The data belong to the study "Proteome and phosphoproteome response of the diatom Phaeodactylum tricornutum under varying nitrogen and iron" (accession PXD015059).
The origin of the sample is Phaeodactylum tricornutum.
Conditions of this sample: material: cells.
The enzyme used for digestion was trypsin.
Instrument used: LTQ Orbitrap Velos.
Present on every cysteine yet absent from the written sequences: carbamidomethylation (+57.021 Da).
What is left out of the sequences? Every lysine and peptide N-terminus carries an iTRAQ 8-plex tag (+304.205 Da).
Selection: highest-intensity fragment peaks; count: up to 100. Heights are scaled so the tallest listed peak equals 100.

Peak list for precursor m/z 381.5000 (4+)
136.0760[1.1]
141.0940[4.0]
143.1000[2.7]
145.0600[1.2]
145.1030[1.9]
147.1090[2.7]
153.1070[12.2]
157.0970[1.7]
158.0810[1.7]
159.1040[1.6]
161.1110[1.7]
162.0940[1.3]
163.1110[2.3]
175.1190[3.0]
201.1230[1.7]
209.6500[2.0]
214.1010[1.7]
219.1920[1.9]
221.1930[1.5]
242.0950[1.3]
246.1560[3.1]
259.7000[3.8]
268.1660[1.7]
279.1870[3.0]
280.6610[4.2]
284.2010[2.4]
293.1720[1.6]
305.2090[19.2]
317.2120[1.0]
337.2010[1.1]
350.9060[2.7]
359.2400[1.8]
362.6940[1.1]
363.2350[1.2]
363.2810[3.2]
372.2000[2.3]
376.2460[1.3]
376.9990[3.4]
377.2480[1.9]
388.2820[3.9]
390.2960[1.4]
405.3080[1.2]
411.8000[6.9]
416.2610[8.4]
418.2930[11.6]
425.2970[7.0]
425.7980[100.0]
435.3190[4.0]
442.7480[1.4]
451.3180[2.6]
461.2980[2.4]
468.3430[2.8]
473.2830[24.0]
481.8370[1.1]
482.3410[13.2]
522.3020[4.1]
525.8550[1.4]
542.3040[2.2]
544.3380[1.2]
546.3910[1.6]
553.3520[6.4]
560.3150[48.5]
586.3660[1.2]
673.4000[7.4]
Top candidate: LKISGGLAR
Reliability: high
Could also be: none found
PTMs: only the fixed ones | Calculated monoisotopic mass: 1521.9816 Da | Error: -7.0 ppm | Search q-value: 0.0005 | Source protein: 40S ribosomal protein S25 (PTTT1_LOCUS7394, A0A8J9X164) | Protein's organism: Phaeodactylum tricornutum | Precursor neutral mass: 1521.971 Da | Order taken from the database: none
Peak identities:
145.0600	internal SG
175.1190	y1
201.1230	internal IS
246.1560	y2
280.6610	y6++
337.2010	y7++
359.2400	y3
376.9990	p-H2O++++
377.2480	p-NH3++++
416.2610	y4
418.2930	b1
425.7980	b2++
473.2830	y5
482.3410	b3++
525.8550	b4++
542.3040	y6-H2O
546.3910	internal KI
553.3520	y8++
560.3150	y6
673.4000	y7